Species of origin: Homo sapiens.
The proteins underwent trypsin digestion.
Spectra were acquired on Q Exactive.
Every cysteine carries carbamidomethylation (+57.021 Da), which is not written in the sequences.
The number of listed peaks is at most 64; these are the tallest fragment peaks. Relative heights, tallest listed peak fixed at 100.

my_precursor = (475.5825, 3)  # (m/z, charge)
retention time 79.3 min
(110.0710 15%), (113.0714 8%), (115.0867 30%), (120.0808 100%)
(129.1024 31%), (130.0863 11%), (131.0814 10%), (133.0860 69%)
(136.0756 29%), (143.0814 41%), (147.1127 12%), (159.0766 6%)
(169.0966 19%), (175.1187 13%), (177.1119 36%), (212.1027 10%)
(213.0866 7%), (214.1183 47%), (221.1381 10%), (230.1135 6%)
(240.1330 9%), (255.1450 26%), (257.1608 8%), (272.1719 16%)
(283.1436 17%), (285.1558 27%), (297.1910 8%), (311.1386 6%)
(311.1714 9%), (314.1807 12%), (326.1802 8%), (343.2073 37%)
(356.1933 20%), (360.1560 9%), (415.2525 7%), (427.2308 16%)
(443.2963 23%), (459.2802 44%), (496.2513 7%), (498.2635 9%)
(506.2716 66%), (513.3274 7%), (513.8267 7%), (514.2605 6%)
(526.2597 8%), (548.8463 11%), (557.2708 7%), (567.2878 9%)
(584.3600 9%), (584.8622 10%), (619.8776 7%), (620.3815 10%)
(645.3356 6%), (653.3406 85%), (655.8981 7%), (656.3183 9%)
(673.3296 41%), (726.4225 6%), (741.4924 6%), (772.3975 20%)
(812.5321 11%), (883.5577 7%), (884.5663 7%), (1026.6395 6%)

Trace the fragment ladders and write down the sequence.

Precursor at m/z 475.5825 and 3+, hence neutral mass 1423.726 Da.

y series read C-terminus first; origin at water plus a proton (19.018):
y1 175.1187: +156.1009 = R
y2 272.1719: +97.0532 = P
y3 343.2073: +71.0354 = A
y4 506.2716: +163.0643 = Y
y5 653.3406: +147.0690 = F
Step from the last y ion to MH+: 771.39 = a gap, not read here

Reading the b ions from the N-terminus, with a proton (1.007) as the start:
b(n) 314.1807: +313.1734 = a gap, not read here
b(n) 526.2597: +212.0790 = a mass that would fit D + P
b(n) 673.3296: +147.0699 = F
b(n) 772.3975: +99.0679 = V

Result: <gap 313.1734><gap 212.0790>FVFYAPR, incomplete where a mass is shown.

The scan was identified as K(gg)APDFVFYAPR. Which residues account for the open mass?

K(gg)A accounts for the 313.1734 gap (calc. 313.175).
PD accounts for the 212.0790 gap (calc. 212.080).
The whole peptide comes to 1423.725 Da, against 1423.726 measured.

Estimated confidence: 0.99
Assignments:
175.1187	y1+
272.1719	y2+
343.2073	y3+
506.2716	y4+
653.3406	y5+
314.1807	b2+
526.2597	b4+
673.3296	b5+
772.3975	b6+
255.1450	y2-NH3+
326.1802	y3-NH3+
498.2635	a4+
645.3356	a5+
360.1560	int. PDF
557.2708	int. FVFY
120.0808	imm. F
136.0756	imm. Y